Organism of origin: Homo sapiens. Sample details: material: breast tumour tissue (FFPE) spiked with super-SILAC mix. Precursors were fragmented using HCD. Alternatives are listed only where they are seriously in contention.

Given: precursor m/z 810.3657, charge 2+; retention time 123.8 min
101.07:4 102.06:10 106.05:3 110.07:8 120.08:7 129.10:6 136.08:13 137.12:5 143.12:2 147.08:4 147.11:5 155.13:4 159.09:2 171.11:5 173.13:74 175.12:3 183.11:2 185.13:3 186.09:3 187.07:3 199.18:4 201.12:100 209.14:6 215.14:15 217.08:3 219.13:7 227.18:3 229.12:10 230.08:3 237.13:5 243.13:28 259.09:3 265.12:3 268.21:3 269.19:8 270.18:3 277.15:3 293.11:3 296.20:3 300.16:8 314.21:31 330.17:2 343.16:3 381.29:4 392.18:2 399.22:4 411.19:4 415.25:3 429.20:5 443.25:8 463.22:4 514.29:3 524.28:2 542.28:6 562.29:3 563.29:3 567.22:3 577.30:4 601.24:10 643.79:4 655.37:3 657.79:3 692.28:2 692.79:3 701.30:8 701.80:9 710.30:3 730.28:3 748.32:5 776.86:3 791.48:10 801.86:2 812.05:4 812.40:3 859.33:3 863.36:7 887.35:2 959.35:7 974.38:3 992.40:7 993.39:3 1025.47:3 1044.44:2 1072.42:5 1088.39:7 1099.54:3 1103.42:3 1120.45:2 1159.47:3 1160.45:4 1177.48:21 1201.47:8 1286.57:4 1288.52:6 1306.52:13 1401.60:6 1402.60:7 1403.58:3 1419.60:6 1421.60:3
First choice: SLLEGQEDHYNN[+0.9840]LS 99%
Elemental formula: C68H102N18O28; Theoretical neutral mass: 1618.7111 Da; Bond coverage: 10 of 13; Taxon: Homo sapiens; Stretches of unproven order: S1-L2, H9-N11
Ion assignments: 101.07 is imm(Q), 102.06 is imm(E), 106.05 is y1+, 110.07 is imm(H), 136.08 is imm(Y), 173.13 is a2+, 183.11 is b2-H2O+, 186.09 is int(GQ), 187.07 is int(EG), 199.18 is int(LL-CO), 201.12 is b2+, 215.14 is int(LE-CO), 219.13 is y2+, 227.18 is int(LL), 229.12 is int(N[+0.9840]L), 230.08 is int(NN[+0.9840]), 243.13 is int(LE), 296.20 is b3-H2O+, 300.16 is int(LEG), 314.21 is b3+, 343.16 is int(NN[+0.9840]L), 415.25 is a4+, 443.25 is b4+, 643.79 is b11++, 692.79 is b12-NH3++, 701.30 is b12++, 701.80 is b12++ isotope, 710.30 is y12++, 748.32 is y6+, 801.86 is p-NH3++, 863.36 is y7+, 992.40 is y8+, 1103.42 is y9-NH3+, 1120.45 is y9+, 1159.47 is y10-H2O+, 1160.45 is y10-NH3+, 1177.48 is y10+, 1286.57 is b11+, 1288.52 is y11-H2O+, 1306.52 is y11+, 1401.60 is b12+, 1402.60 is b12+ isotope, 1419.60 is y12+